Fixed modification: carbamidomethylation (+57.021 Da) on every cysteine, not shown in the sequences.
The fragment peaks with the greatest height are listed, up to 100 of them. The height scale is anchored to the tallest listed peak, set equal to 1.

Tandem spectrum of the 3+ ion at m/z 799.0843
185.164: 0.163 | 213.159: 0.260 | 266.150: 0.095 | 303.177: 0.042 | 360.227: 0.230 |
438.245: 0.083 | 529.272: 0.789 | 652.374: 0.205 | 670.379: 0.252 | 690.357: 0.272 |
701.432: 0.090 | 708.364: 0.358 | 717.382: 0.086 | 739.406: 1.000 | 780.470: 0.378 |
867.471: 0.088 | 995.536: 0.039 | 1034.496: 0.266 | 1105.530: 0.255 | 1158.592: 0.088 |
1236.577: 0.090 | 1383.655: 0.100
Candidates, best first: {"EHGVATIPVSVFYQQPIPEQR": 0.90}
Mods: none; Calculated mass: 2394.2332 Da; Protein: Methionine/glutamine aminotransferase (PP_0858, Q88PJ2); Location: 339-359; Species: Pseudomonas putida
Fragment assignments: 303.177 y2 +QR, 529.272 y4 +PE, 739.406 y6 +PI, 867.471 y7 +Q, 995.536 y8 +Q, 1158.592 y9 +Y, 708.364 b7, 690.357 b7-H2O

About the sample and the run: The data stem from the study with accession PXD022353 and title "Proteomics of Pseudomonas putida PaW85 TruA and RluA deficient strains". The origin of the sample is Pseudomonas putida KT2440. Recorded for this sample: strain: PaW85 (KT2440 isogenic); material: whole cells; genotype: truA deletion; medium: M9 glucose + casamino acids; time: mid-log phase. The digesting enzyme was trypsin. Spectrometer: LTQ Orbitrap XL.